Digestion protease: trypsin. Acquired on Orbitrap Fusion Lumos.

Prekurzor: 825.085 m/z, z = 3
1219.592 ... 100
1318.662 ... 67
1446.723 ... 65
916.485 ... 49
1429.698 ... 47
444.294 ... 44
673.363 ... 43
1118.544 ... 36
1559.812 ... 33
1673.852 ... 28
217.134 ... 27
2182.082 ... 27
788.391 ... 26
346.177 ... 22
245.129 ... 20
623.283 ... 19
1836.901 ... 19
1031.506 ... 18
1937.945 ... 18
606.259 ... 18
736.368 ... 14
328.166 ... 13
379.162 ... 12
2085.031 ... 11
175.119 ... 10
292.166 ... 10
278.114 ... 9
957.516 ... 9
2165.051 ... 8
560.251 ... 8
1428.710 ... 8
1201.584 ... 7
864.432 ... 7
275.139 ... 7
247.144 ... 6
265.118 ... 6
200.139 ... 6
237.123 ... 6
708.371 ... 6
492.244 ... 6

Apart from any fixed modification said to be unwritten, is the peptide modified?
Nope.

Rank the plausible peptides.
YKPFTYNIQLNSDKDSDAVVR
Estimated probability: 99%

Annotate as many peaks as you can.
- y1, 175.119
- y4, 444.294
- y12, 1318.662
- y13, 1446.723
- y14, 1559.812
- y15, 1673.852
- y16, 1836.901
- y17, 1937.945
- y18, 2085.031
- y19, 2182.082
- b2, 292.166
- y13-H2O, 1428.710
- y13-NH3, 1429.698
- y19-NH3, 2165.051
- b2-NH3, 275.139
- int PF-CO, 217.134
- int TY-CO, 237.123
- int PF, 245.129
- int TY, 265.118
- int YN, 278.114
- int PFT-H2O, 328.166
- int PFT, 346.177
- int TYN, 379.162
- int TYNI, 492.244
- int PFTYN, 623.283
- int PFTYNI, 736.368

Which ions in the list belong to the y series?
y1, y4, y12, y13, y14, y15, y16, y17, y18 and y19.

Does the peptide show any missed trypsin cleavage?
The chain stayed uncut after K14, which makes 1.